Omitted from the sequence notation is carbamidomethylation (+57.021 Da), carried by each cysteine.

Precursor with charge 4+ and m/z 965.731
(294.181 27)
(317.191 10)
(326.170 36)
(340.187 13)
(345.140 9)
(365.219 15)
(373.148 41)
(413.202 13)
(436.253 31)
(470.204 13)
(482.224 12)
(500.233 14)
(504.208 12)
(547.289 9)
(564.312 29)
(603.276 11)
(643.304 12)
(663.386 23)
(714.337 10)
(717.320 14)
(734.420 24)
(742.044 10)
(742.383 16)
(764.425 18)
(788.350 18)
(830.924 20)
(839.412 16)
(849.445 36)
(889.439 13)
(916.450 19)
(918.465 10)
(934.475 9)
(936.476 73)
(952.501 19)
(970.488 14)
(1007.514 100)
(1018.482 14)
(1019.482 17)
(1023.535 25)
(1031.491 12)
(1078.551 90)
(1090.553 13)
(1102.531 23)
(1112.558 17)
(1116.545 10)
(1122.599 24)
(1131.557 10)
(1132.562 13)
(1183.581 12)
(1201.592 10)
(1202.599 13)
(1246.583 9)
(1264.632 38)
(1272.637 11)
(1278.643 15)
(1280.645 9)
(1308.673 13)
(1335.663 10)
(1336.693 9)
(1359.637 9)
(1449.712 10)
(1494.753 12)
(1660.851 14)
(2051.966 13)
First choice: DAWPVESSPELLAVWKPQYDVNAWAASDAVQAAFK, probability 0.99
Formula: C179H259N43O53; Theoretical neutral mass: 3858.8893 Da; Cleavages seen: 18 of 34; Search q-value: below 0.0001; From protein: NmrA-like domain-containing protein (PTTT1_LOCUS7629, A0A8J9S3J2); Position in protein: 289-323; Taxon: Phaeodactylum tricornutum; Residues whose order the peaks leave open: D1-W3, V5-V14, P17-V21, F34-K35
Peak labels:
mz,ion
294.181,y2
326.170,int. PVE
340.187,int. PEL
345.140,int. AASD
365.219,y3
373.148,b3
413.202,int. PVES
436.253,y4
470.204,b4
500.233,int. PVESS
504.208,int. PQYD
547.289,y5-NH3
564.312,y5
603.276,int. PQYDV
663.386,y6
717.320,int. PQYDVN
734.420,y7
849.445,y8
918.465,y9-H2O
936.476,y9
1007.514,y10
1078.551,y11
1090.553,y20^2
1183.581,y21^2
1264.632,y12
1335.663,y13
1449.712,y14
1494.753,b14
2051.966,y19

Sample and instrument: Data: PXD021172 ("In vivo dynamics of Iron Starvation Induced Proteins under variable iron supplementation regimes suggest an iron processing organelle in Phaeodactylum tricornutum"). Species sampled: Phaeodactylum tricornutum. Experimental condition: material: cells. Proteolytic enzyme: trypsin. The experiment used Q Exactive Plus as its mass spectrometer.